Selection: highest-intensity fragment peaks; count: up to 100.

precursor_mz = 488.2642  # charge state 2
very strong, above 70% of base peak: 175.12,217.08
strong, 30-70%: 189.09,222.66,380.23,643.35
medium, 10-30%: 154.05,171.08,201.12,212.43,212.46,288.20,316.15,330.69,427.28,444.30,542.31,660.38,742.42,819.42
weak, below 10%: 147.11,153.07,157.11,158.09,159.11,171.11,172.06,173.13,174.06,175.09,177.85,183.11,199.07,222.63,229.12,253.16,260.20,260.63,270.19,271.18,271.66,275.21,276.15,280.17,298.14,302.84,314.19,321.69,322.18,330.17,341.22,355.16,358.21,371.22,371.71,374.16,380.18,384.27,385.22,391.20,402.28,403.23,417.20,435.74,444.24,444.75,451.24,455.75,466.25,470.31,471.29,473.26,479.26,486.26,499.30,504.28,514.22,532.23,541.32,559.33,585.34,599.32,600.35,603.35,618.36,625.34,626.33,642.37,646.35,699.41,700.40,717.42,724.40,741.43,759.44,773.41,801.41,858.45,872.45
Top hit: SEVTDLRR
Confidence: very strong
Chemical formula: C39H70N14O15
Precursor error: -0.7 ppm
Share of listed intensity explained: 66%
Bonds covered: 6 of 7
Observed mass: 974.514 Da
Order not fixed by the main ion series: L6-R7
Fragment annotation: 175.12 = y1, 444.30 = y3, 559.33 = y4, 280.17 = y4++, 660.38 = y5, 330.69 = y5++, 759.44 = y6, 380.23 = y6++, 444.75 = y7++, 217.08 = b2, 316.15 = b3, 417.20 = b4, 532.23 = b5, 801.41 = b7, 157.11 = y1-H2O, 158.09 = y1-NH3, 314.19 = y2-NH3, 427.28 = y3-NH3, 541.32 = y4-H2O, 542.31 = y4-NH3, 271.66 = y4-NH3++, 642.37 = y5-H2O, 643.35 = y5-NH3, 321.69 = y5-H2O++, 322.18 = y5-NH3++, 741.43 = y6-H2O, 742.42 = y6-NH3, 371.22 = y6-H2O++, 371.71 = y6-NH3++, 435.74 = y7-H2O++, 199.07 = b2-H2O, 298.14 = b3-H2O, 514.22 = b5-H2O, 189.09 = a2, 773.41 = a7, 479.26 = p-H2O++, 173.13 = int VT-CO, 183.11 = int VT-H2O, 201.12 = int VT, 229.12 = int EV, 270.19 = int LR, 330.17 = int EVT, 385.22 = int DLR, 486.26 = int TDLR

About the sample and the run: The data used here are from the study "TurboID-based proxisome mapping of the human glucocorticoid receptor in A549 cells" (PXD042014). Sample organism: Homo sapiens. Sample details: strain: A549; material: cells; extract: streptavidin pull-down of biotinylated proteins. The peptides come from proteins digested with trypsin. Data were collected with HCD fragmentation on Q Exactive HF.